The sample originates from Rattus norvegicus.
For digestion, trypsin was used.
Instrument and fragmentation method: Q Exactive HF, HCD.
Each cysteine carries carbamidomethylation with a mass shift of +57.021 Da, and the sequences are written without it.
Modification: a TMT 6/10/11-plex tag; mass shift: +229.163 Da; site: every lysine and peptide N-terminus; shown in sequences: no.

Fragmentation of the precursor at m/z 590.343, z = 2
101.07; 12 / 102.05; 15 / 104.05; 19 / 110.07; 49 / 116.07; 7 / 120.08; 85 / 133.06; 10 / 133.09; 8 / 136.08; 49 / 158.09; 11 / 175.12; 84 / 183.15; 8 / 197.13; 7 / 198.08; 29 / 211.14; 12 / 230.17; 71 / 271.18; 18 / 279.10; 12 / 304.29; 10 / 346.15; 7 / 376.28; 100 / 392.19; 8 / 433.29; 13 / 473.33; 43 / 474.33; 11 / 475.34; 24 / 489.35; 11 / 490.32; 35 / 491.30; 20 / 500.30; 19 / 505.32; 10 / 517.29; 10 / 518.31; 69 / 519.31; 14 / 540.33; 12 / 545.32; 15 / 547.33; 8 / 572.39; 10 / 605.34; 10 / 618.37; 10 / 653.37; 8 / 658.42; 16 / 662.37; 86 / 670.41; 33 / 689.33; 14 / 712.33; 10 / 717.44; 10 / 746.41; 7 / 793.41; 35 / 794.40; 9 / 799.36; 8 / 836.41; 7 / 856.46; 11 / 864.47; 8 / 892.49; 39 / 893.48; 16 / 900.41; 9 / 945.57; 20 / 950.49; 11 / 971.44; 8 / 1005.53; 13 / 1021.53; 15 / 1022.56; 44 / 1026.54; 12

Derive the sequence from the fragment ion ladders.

Precursor neutral mass is 1178.671 Da (m/z 590.343, charge state 2+).

The y ions, taken from the C-terminus, build up from water plus a proton (19.018):
y1 175.12: +156.10 = R
y ion 518.31: +343.19 = a gap (residues unknown)
y ion 746.41: +228.10 = a gap that fits D + L/I, or E + V, or M + P, or N + N (order open)
y ion 893.48: +147.07 = F
From the final y ion to the full peptide (MH+): 286.20 = G with the terminal +229.16

For the b series, read from the N-terminus and start from a proton (1.007):
b ion 547.33: +546.32 = a gap (residues unknown)
b ion 662.37: +115.04 = D
b ion 793.41: +131.04 = M
b ion 892.49: +99.08 = V
Taking water and the last b ion from MH+ leaves 269.18 = a gap that fits L/I + R (order open)

From b 547.33, y 746.41 and the neutral mass: 113.05 = L/I
From b 892.49, y 175.12 and the neutral mass: 113.08 = L/I

Peptide match GFLDMVIR; calc. mass 1178.668 Da. These steps cannot tell L from I.

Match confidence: 99%
Labelled peaks:
| m/z | ion |
|---|---|
| 104.05 | imm M |
| 120.08 | imm F |
| 158.09 | y1-17 |
| 175.12 | y1 |
| 230.17 | cleaved tag |
| 271.18 | y2-17 |
| 346.15 | int(DMV) |
| 500.30 | y4-18 |
| 518.31 | y4 |
| 547.33 | b3 |
| 662.37 | b4 |
| 746.41 | y6 |
| 793.41 | b5 |
| 892.49 | b6 |
| 893.48 | y7 |